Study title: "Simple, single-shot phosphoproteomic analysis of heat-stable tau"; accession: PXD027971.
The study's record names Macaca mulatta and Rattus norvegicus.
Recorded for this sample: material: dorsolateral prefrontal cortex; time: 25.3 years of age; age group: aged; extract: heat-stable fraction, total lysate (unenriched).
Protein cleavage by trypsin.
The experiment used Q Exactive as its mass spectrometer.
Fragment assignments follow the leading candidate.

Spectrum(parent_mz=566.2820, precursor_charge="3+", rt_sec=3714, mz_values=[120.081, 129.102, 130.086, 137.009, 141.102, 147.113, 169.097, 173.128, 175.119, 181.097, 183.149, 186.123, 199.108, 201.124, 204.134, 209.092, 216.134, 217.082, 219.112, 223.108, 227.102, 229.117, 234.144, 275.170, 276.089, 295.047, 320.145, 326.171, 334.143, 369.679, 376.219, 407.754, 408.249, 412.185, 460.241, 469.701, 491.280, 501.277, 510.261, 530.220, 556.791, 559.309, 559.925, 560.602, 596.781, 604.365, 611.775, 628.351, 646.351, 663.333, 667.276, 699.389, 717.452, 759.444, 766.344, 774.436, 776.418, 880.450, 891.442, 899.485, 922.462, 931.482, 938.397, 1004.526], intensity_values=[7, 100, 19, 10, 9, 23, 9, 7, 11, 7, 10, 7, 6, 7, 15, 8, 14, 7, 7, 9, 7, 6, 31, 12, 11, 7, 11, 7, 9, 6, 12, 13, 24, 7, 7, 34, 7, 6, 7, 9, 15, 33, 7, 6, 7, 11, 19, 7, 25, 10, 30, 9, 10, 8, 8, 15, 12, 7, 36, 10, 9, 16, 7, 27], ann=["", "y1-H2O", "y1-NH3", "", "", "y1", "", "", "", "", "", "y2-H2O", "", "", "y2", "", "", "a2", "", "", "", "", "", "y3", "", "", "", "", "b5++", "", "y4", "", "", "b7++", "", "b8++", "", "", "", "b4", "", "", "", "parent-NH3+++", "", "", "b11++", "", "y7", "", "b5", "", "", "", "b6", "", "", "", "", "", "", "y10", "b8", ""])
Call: DEERHVGDLGNVTAGK
Match probability: 99%
Modifications: none
Monoisotopic mass: 1695.8176 Da
Precursor error: +3.9 ppm
Bond coverage: 11 of 15
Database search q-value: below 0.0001
Measured neutral mass: 1695.824 Da